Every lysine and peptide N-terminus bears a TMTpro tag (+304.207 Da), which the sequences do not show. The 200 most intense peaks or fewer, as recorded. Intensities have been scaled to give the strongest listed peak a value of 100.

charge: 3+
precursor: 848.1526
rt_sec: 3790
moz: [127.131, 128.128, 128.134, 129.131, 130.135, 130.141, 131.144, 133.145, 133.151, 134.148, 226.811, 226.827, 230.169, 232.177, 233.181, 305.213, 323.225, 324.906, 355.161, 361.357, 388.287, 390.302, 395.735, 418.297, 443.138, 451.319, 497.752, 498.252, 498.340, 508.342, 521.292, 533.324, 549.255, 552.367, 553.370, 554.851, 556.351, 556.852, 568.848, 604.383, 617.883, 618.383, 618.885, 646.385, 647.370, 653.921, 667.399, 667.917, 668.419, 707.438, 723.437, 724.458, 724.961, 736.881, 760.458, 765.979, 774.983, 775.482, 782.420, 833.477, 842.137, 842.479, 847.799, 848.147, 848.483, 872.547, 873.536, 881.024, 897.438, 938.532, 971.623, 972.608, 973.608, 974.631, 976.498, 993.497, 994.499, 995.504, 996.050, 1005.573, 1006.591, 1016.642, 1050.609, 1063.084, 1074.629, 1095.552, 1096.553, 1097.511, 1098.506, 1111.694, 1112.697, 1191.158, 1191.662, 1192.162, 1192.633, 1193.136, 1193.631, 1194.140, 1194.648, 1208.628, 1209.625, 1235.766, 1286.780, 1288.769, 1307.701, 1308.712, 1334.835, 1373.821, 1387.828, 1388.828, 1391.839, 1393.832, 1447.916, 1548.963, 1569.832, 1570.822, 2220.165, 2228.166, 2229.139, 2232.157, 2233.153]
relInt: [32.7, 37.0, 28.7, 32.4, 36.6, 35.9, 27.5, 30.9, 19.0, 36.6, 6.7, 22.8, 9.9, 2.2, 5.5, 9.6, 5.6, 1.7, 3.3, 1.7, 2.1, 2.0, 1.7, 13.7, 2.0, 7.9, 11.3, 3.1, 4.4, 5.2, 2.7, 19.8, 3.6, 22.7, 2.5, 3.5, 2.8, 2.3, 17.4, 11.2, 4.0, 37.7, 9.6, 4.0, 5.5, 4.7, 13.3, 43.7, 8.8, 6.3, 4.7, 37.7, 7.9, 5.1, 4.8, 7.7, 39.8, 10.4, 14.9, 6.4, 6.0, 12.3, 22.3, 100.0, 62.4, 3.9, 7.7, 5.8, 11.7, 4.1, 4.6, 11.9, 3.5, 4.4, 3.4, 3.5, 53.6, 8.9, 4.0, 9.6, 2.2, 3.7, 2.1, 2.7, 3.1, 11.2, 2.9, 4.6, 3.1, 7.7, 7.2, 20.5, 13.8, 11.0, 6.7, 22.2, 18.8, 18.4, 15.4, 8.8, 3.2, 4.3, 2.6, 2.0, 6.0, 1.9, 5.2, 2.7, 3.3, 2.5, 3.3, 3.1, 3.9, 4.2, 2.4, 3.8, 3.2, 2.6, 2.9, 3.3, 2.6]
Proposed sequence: IDGNKVVLTPN(deam)DDTK
Confidence: very strong, 98%
Modifications: deamidation on N11
Theoretical neutral mass: 2541.4472 Da
Precursor mass error: -4.4 ppm
Bonds covered: 12 of 14
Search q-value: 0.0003
Peak assignments: 994.499: y(6); 667.917: b(7)^2; 774.983: b(9)^2; 618.383: b(6)^2; 724.458: b(8)^2; 128.128: tag reporter; 134.148: tag reporter; 130.135: tag reporter; 130.141: tag reporter; 127.131: tag reporter; 129.131: tag reporter; 133.145: tag reporter; 128.134: tag reporter; 131.144: tag reporter; 552.367: y(2); 533.324: b(2); 133.151: tag reporter; 568.848: b(5)^2; 782.420: y(4); 418.297: b(1); 667.399: y(3); 842.479: precursor-17^3; 897.438: y(5); 497.752: y(6)^2; 1095.552: y(7); 775.482: b(9)^2 isotope; 1005.573: y(13)^2; 305.213: tag ion; 618.885: b(6)^2 isotope; 995.504: y(6) isotope; 1208.628: y(8); 668.419: b(7)^2 isotope; 451.319: y(1); 724.961: b(8)^2 isotope; 765.979: b(9)-18^2; 1307.701: y(9); 881.024: b(11)^2; 1334.835: b(7); 1235.766: b(6); 1548.963: b(9); 938.532: b(12)^2; 996.050: b(13)^2; 1447.916: b(8); 976.498: y(6)-18; 1209.625: y(8) isotope; 498.252: y(6)^2 isotope; 1096.553: y(7) isotope; 1063.084: y(14)^2; 553.370: y(2) isotope; 443.138: int. PN(deam)DD; 390.302: a(1); 1308.712: y(9) isotope

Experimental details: Protease used: trypsin. The measurements were made on Orbitrap Fusion Lumos.